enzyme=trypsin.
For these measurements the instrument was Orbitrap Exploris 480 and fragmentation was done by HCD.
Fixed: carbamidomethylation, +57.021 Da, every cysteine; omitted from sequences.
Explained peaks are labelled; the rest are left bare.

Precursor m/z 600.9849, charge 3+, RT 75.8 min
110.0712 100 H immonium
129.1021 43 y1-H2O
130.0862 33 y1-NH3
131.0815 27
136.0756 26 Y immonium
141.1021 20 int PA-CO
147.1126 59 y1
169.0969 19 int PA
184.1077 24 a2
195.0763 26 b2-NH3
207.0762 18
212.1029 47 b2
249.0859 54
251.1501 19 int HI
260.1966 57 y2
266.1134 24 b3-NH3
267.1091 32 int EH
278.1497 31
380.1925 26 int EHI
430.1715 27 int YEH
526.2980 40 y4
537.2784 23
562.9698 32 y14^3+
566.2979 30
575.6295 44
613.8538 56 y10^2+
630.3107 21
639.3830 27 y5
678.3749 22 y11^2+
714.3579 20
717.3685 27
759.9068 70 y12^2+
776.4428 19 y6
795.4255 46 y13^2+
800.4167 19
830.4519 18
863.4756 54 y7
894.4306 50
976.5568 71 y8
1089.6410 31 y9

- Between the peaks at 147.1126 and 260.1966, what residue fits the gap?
  For a gap of 113.0840, the match is leucine or isoleucine (L/I), with residue mass 113.0841.

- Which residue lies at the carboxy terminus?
  K = lysine.

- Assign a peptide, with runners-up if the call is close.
  NPAYEHILSHLHEIK (prob. 0.99)